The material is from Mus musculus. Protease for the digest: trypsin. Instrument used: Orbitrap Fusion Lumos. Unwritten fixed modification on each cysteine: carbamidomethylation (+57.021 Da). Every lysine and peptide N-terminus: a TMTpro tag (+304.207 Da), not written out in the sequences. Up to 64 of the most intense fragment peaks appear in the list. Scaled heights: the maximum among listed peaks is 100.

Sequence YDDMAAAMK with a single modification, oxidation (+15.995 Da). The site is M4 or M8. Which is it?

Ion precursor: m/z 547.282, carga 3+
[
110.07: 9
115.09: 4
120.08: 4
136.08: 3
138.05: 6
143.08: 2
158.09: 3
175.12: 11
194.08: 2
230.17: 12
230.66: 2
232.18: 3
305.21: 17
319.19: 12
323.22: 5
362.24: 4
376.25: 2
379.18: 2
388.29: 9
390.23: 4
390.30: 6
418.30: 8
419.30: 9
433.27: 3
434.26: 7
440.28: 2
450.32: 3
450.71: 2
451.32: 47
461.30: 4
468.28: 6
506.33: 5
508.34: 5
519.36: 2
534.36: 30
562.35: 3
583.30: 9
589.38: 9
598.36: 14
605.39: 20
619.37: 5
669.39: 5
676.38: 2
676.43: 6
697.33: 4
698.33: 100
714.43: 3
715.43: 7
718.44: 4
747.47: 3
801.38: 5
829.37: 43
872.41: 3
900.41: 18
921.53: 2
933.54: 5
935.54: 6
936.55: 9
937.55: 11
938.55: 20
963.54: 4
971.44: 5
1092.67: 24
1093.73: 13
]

The site is M8, that is, YDDMAAAM(+15.99)K. y2 at 598.36, b4 at 829.37 and b5 at 900.41 will fit M8 but will not fit M4.

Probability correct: 99%
Fragment matches:
- 698.33: b3
- 451.32: y1
- 829.37: b4
- 534.36: y2-CH4SO
- 605.39: y3-CH4SO
- 900.41: b5
- 305.21: whole tag
- 598.36: y2
- 583.30: b2
- 676.43: y4-CH4SO
- 468.28: b1
- 801.38: a4
- 669.39: y3
- 971.44: b6
- 115.09: AA-CO internal
- 872.41: a5
- 136.08: immonium Y
- 747.47: y5-CH4SO
- 143.08: AA internal
- 440.28: a1